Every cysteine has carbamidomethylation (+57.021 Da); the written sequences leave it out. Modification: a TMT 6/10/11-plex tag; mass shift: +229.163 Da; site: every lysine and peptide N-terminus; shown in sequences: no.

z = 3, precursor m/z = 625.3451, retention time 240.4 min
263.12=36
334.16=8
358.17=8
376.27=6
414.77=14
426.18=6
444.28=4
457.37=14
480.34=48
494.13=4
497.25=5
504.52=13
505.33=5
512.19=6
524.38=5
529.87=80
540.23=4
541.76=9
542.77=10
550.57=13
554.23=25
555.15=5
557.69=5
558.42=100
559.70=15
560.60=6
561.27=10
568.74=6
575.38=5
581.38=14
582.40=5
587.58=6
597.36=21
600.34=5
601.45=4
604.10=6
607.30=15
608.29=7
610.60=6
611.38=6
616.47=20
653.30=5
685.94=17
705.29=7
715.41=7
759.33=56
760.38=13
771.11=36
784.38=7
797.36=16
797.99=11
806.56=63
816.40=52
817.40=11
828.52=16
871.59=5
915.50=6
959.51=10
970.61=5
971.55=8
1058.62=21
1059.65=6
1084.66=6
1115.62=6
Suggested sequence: STTPVIMVGPGTGIAPF - 0.99
PTMs: only the fixed ones
Formula: C83[13C]4H141N18[15N]O24S
Precursor error: -4.7 ppm
Matched intensity: 67%
Bond coverage: 10 of 16
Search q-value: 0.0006
Observed mass: 1873.013 Da
Termini: one end was not made by the enzyme
Assignments: y2 +PF at 263.12, y3 +A at 334.16, y8 at 759.33, y9 +G at 816.40, y10 +V at 915.50, b4 at 616.47, b5 +V at 715.41, b6 +I at 828.52, b6^2+ at 414.77, b7 +M at 959.51, b7^2+ at 480.34, b8 +V at 1058.62, b8^2+ at 529.87, b9 +G at 1115.62, b9^2+ at 558.42, b10^2+ +P at 607.30, b12^2+ +GT at 685.94, b14^2+ +GI at 771.11, b15^2+ +A at 806.56, b15-18^2+ at 797.36, y8 isotope at 760.38, y9 isotope at 817.40, b8 isotope at 1059.65

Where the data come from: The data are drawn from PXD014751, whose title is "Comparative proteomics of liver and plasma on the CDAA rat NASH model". The sample originates from Rattus norvegicus. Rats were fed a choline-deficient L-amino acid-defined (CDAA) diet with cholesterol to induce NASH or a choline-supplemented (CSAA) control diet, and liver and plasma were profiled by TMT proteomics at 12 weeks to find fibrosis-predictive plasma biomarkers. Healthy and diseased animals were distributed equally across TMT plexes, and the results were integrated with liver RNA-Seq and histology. Conditions of this sample: strain: Han Wistar (RjHan:WI); time: 12 weeks on diet; diet: CDAA and CSAA animals mixed in one TMT plex. Proteolysis: trypsin. Tandem mass spectra were obtained on Orbitrap Fusion Lumos by means of CID fragmentation. Fragment tolerance: 0.5 m/z.